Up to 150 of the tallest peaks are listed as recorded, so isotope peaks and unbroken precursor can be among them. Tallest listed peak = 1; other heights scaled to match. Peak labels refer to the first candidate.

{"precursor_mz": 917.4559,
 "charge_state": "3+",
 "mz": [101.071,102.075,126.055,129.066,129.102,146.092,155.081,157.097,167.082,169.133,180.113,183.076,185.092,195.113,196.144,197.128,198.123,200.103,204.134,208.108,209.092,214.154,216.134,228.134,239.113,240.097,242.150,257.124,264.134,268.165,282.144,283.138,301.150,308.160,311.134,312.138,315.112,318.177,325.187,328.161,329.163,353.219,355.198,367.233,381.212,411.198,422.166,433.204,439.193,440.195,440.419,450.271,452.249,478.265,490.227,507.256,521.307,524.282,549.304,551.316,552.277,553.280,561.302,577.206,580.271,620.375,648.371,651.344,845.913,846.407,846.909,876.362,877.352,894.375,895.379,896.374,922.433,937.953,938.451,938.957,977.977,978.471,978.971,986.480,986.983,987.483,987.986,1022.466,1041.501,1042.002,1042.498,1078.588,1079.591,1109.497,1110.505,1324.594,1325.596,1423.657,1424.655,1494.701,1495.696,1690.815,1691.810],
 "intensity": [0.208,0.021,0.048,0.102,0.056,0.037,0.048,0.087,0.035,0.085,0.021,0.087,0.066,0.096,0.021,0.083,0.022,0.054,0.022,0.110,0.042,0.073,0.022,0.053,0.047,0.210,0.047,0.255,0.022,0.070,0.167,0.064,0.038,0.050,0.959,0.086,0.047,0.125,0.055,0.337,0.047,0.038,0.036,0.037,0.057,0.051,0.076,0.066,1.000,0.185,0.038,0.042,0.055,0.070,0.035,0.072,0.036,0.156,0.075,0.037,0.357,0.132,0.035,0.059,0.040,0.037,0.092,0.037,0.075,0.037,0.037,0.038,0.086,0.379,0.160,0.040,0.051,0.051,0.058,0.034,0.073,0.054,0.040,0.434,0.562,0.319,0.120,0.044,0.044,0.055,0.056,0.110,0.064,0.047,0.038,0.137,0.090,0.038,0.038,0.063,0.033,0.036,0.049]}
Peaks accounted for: 204.134 y_2+ | 318.177 y_3+ | 433.204 y_4+ | 580.271 y_5+ | 894.375 y_8+ | 1022.466 y_9+ | 1109.497 y_10+ | 1324.594 y_12+ | 1423.657 y_13+ | 1494.701 y_14+ | 1690.815 y_16+ | 845.913 y_16++ | 937.953 y_18++ | 986.480 y_19++ | 183.076 b_2+ | 311.134 b_3+ | 439.193 b_4+ | 552.277 b_5+ | 651.344 b_6+ | 129.102 y_1-H2O+ | 301.150 y_3-NH3+ | 876.362 y_8-H2O+ | 877.352 y_8-NH3+ | 977.977 y_19-NH3++ | 1041.501 y_20-H2O++ | 422.166 b_4-NH3+ | 155.081 a_2+ | 283.138 a_3+ | 411.198 a_4+ | 524.282 a_5+ | 157.097 internal-PS-CO | 167.082 internal-PS-H2O | 169.133 internal-PV-CO | 185.092 internal-PS | 195.113 internal-PP | 197.128 internal-PV | 198.123 internal-SK-H2O | 200.103 internal-AQ | 214.154 internal-QI-CO | 216.134 internal-SK | 228.134 internal-VQ | 242.150 internal-QI | 257.124 internal-QQ | 264.134 internal-PPS-H2O | 268.165 internal-PVA | 282.144 internal-PPS | 315.112 internal-PGC(+57.02) | 325.187 internal-VQP | 328.161 internal-AQQ | 355.198 internal-SPVA | 367.233 internal-PVAV | 381.212 internal-PSPV | 452.249 internal-PSPVA | 478.265 internal-PPSPV | 549.304 internal-PPSPVA | 551.316 internal-PSPVAV | 577.206 internal-PGC(+57.02)FD | 101.071 immonium Q | 102.075 immonium Q iso1 | 312.138 b_3+ iso1 | 329.163 internal-AQQ iso1 | 440.195 b_4+ iso1 | 553.280 b_5+ iso1 | 895.379 y_8+ iso1 | 938.451 y_18++ iso1 | 938.957 y_18++ iso2 | 978.471 y_19-NH3++ iso1 | 978.971 y_19-NH3++ iso2 | 986.983 y_19++ iso1 | 987.483 y_19++ iso2 | 987.986 y_19++ iso3 | 1042.002 y_20-H2O++ iso1 | 1042.498 y_20-H2O++ iso2 | 1110.505 y_10+ iso1 | 1325.596 y_12+ iso1 | 1424.655 y_13+ iso1 | 1495.696 y_14+ iso1 | 1691.810 y_16+ iso1
Sequence: (-17.03)-QAQQIVQPPSPVAVSQSKPGC(+57.02)FDNGK, 99%
PTMs: cyclisation to pyroglutamate on the N-terminus and carbamidomethylation on C21
Calculated mass: 2749.3494 Da
Matched intensity: 86%
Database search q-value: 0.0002
From protein: Fibronectin (Fn1, P04937)
Residues: 33-58
Neutral mass: 2749.346 Da
Order taken from the database: Q1-A2, P9-S10, P11-V12, S15-Q16, P19-C21, G25-K26

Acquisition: This sample is of Rattus norvegicus origin. Proteolysis was carried out with trypsin.